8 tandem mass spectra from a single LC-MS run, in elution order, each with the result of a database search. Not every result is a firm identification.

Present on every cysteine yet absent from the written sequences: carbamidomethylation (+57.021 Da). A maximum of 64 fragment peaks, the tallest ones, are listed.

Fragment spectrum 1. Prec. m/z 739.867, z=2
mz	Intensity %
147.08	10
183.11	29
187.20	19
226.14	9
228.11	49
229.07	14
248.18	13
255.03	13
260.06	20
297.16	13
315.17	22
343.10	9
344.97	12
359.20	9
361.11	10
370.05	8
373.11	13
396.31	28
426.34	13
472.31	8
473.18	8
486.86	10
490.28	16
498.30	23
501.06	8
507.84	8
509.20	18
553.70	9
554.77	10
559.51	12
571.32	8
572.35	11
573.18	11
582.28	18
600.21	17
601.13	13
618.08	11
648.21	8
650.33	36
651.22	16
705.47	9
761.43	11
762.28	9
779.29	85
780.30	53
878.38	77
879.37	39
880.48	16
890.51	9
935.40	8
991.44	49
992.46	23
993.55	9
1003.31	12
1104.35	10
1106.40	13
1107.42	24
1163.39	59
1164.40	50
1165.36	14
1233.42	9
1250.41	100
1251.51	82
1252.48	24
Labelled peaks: y1 +K = 147.08, y2 +T = 248.18, y3 +I = 361.11, y4 +E = 490.28, y5 +C = 650.33, y6 +E = 779.29, y7 +V = 878.38, y8 +L = 991.44, y9 +D = 1106.40, y9²⁺ = 553.70, y10 +G = 1163.39, y11 +S = 1250.41, b3 +GAV = 228.11, b4 +S = 315.17, b7 +GDL = 600.21, b4-H2O = 297.16, y10²⁺ or b7-H2O = 582.28, y5 M+1 = 651.22, y6 M+1 = 780.30, y7 M+1 = 879.37, y8 M+1 = 992.46, y10 M+1 = 1164.40, y11 M+1 = 1251.51
Likeliest peptide: GAVSGDLVECEITK at M+1
ID confidence: very strong, 99%
Modifications: only the fixed ones
Order taken from the database: G1-V3

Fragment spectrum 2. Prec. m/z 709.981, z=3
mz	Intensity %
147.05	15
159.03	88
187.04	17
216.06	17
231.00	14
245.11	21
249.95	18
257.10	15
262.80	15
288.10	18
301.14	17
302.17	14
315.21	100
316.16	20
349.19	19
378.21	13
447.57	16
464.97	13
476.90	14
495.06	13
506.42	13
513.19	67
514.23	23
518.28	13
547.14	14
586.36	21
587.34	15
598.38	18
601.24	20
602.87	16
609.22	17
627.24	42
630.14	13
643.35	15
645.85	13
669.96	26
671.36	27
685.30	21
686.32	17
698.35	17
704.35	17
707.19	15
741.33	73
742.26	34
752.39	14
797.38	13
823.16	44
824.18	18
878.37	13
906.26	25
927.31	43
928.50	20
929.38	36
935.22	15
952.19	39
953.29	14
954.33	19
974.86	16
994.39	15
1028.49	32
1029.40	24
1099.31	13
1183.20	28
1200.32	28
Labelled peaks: y1 +K = 147.05, y3 +PA = 315.21, y5 +PT = 513.19, y5²⁺ = 257.10, y6 +N = 627.24, y7 +N = 741.33, y8 +W = 927.31, y9 +T = 1028.49, b2 +SK = 216.06, b7 = 823.16, b8 +E = 952.19, b8²⁺ = 476.90, b9 +F = 1099.31, b10 +T = 1200.32, y6-H2O = 609.22, b8-NH3 = 935.22, imm W = 159.03, y5 M+1 = 514.23, y7 M+1 = 742.26, b7 M+1 = 824.18, y8 M+1 = 928.50, b8 M+1 = 953.29, y9 M+1 = 1029.40
Likeliest peptide: SKDDFDDEFTWNNPTPAK at M+1
ID confidence: strong, 95%
Modifications: none
Order taken from the database: S1-K2, D3-D7, P14-T15, P16-A17

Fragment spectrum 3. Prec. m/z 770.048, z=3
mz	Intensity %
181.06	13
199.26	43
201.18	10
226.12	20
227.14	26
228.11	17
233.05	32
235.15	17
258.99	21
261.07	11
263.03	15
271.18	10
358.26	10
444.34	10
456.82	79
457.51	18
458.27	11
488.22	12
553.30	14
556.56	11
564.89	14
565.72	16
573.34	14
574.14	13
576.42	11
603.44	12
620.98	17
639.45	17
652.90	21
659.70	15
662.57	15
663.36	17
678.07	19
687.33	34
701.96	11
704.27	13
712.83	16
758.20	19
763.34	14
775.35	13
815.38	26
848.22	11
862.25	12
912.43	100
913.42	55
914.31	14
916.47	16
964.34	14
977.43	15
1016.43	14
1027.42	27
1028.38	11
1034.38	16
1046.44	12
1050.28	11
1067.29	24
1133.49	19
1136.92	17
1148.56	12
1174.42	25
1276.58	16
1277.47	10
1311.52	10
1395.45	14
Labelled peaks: y4 = 444.34, y5 +E = 573.34, y6 +N = 687.33, y8 +GA = 815.38, y9 +P = 912.43, y9²⁺ = 456.82, y10 +D = 1027.42, y11 +F = 1174.42, b7 = 763.34, b8 +V = 862.25, b9 +D = 977.43, b10 +G = 1034.38, b11 +V = 1133.49, b13 +FD = 1395.45, b15²⁺ +PG = 775.35, b21²⁺ = 1067.29, b4-H2O = 488.22, y20²⁺ or b10-H2O = 1016.43, y9 M+1 = 913.42, y10 M+1 = 1028.38
Likeliest peptide: FKDDVTGVDGVFDPGANEVGLR at M+1
ID confidence: very strong, 99%
Modifications: none
Order taken from the database: F1-G7, V19-L21

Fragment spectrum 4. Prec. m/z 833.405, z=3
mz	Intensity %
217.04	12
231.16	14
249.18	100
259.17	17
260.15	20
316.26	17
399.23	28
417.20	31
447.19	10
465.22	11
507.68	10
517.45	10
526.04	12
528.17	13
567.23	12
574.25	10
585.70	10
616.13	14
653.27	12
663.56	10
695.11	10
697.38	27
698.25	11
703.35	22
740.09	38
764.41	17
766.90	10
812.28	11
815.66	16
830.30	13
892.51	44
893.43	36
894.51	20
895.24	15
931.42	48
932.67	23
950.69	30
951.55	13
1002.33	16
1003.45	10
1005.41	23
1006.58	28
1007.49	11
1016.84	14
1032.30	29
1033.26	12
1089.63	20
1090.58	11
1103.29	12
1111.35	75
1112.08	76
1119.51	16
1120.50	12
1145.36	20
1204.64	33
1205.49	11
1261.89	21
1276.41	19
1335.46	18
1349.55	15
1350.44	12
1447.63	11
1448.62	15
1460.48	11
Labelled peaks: y2 +LK = 260.15, y5 +QSV = 574.25, y6 +E = 703.35, y8 +VE = 931.42, y9 +A = 1002.33, y10 +S = 1089.63, y13 +LMN = 1447.63, y16²⁺ +SLH = 892.51, y17²⁺ +D = 950.69, y20²⁺ +GTY = 1111.35, b9²⁺ = 526.04, b20²⁺ = 1119.51, b2-H2O = 259.17, a2 = 249.18, b4-H2O or y7²⁺ = 417.20, y18²⁺ or b9-H2O = 1032.30, y9 M+1 = 1003.45, y10 M+1 = 1090.58
Likeliest peptide: EFGTYDSLHLMNSAVEEQSVLK at M+1
ID confidence: moderate, 80%
Lower-ranked matches: EFGTYDSLHLMN(deam)SAVEEQSVLK, very weak, 15%

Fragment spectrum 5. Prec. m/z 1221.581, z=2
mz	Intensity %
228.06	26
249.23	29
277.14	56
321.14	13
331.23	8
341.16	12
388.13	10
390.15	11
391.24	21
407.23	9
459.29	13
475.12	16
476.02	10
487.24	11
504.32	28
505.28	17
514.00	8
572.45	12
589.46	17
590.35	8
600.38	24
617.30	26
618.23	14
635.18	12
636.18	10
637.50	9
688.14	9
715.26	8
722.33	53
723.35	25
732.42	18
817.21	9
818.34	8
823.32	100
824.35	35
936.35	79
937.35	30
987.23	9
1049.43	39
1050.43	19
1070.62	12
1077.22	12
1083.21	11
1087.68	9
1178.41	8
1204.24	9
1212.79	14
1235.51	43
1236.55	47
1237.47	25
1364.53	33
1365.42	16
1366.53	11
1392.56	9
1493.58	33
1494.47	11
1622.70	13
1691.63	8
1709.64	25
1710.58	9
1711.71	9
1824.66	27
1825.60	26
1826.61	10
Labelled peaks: y3 +GVR = 331.23, y4 +G = 388.13, y5 +S = 475.12, y6 +C = 635.18, y7 +S = 722.33, y8 +T = 823.32, y9 +L = 936.35, y10 +L = 1049.43, y12 +GE = 1235.51, y13 +E = 1364.53, y14 +E = 1493.58, y15 +E = 1622.70, y16 +S = 1709.64, y17 +D = 1824.66, y20²⁺ +INI = 1083.21, b2 +YL = 277.14, b3 +I = 390.15, b4 +N = 504.32, b5 +I = 617.30, b6 +D = 732.42, b12 = 1392.56, y16-H2O = 1691.63, b4-NH3 = 487.24, b5-NH3 = 600.38, b6-NH3 = 715.26, y11 or a10 = 1178.41, y7 M+1 = 723.35, y8 M+1 = 824.35, y9 M+1 = 937.35, y10 M+1 = 1050.43, y13 M+1 = 1365.42, y14 M+1 = 1494.47, y16 M+1 = 1710.58, y17 M+1 = 1825.60
Likeliest peptide: YLINIDSEEEGELLTSCSGGVR at M+1
ID confidence: very strong, 99%
Modifications: only the fixed ones
Order taken from the database: Y1-L2, G11-E12, G20-R22

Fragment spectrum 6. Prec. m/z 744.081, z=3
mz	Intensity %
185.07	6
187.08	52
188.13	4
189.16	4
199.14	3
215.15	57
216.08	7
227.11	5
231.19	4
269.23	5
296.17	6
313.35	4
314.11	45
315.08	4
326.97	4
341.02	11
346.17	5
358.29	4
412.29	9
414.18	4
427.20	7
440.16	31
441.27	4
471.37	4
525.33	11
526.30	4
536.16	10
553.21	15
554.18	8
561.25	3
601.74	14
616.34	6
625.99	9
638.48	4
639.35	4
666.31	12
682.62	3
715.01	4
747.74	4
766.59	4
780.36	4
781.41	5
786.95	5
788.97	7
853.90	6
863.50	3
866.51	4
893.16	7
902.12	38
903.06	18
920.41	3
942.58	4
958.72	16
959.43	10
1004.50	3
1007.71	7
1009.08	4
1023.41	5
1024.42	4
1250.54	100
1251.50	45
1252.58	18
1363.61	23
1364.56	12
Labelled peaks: y6 = 780.36, y10 = 1250.54, y10²⁺ = 625.99, y11 +I = 1363.61, y13²⁺ +NV = 788.97, y15²⁺ +PE = 902.12, y15³⁺ = 601.74, y16²⁺ +L = 958.72, b2 +TL = 215.15, b3 +V = 314.11, b4 +L = 427.20, b8 = 866.51, y8-H2O = 1004.50, y17-H2O³⁺ = 666.31, b3-H2O = 296.17, a2 = 187.08, y10 M+1 = 1251.50, y11 M+1 = 1364.56
Likeliest peptide: TLVLPENVIPMELYVDQKK at M+1
ID confidence: very strong, 99%
Modifications: none
Order taken from the database: T1-L2, P5-E6, N7-V8, P10-L13, Y14-K19

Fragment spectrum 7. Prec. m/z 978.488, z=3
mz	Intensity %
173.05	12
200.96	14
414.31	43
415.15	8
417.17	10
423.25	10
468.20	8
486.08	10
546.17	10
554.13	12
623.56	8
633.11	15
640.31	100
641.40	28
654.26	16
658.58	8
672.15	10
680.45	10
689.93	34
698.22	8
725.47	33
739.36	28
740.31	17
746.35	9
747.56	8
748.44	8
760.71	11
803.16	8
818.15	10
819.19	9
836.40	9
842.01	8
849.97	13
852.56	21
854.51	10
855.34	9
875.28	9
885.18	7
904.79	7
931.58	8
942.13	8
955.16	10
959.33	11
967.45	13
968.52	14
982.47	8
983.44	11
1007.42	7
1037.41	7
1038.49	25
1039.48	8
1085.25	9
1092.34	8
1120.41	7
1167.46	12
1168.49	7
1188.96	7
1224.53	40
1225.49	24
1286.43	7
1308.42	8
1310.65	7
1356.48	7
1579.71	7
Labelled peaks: y4 = 414.31, y6 +PE = 640.31, y7 +V = 739.36, y8 +I = 852.56, y9 +D = 967.45, y10 +A = 1038.49, y11 +E = 1167.46, y12 +G = 1224.53, b2 +SI = 200.96, b10²⁺ = 554.13, b12²⁺ +EA = 654.26, b13²⁺ +A = 689.93, b14²⁺ +A = 725.47, b15-NH3 = 1579.71, a2 = 173.05, y4 M+1 = 415.15, y6 M+1 = 641.40, y7 M+1 = 740.31, y10 M+1 = 1039.48, y11 M+1 = 1168.49, y12 M+1 = 1225.49
Likeliest peptide: SIEFTNSNVDEAAAFIGEADIVPEPVAK
ID confidence: strong, 90%
Modifications: none
Termini: one end was not made by the enzyme
Order taken from the database: S1-I2, E3-D10, E11-A12, F15-I16, P23-E24, P25-K28

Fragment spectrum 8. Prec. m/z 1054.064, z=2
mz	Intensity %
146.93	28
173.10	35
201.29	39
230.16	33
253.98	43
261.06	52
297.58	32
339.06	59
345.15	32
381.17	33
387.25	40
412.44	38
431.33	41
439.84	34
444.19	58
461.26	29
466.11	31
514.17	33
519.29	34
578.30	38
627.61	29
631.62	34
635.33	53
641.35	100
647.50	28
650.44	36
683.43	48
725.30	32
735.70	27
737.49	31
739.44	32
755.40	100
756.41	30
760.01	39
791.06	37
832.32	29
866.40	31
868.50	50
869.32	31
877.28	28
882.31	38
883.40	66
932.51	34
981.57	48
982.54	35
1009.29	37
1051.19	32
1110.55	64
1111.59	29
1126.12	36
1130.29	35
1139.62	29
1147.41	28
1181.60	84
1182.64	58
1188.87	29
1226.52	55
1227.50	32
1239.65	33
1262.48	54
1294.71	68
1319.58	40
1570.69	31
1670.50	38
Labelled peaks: y1 +K = 146.93, y2 +N = 261.06, y4 +AV = 431.33, y6 +PI = 641.35, y7 +N = 755.40, y8 +L = 868.50, y9 +I = 981.57, y10 +E = 1110.55, y11 +A = 1181.60, y12 +L = 1294.71, y14 +M(ox)E = 1570.69, y7-H2O = 737.49, a4 = 345.15, y7 M+1 = 756.41, y8 M+1 = 869.32, y9 M+1 = 982.54, y10 M+1 = 1111.59, y11 M+1 = 1182.64
Likeliest peptide: GTLTYM(ox)ELAEILNPIAVNK at M+1
ID confidence: very strong, 99%
Modifications: oxidation on M6
Order taken from the database: G1-Y5, M6-E7, P14-I15, A16-V17

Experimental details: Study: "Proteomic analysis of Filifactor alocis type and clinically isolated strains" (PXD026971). Organism of origin: Filifactor alocis. The study compares the whole proteomes of a Filifactor alocis reference strain and nine clinical oral isolates by label-free quantification, in triplicate cultures per strain. Strains carrying the RTX toxin gene ftxA are compared with strains lacking it. Recorded for this sample: material: cells; medium: fastidious anaerobe agar; time: 3 days; extract: tryptic digest (PreOmics iST). Protein digestion was performed with trypsin. Mass spectrometer Orbitrap Fusion, fragmentation HCD. Fragment tolerance: 0.5 m/z.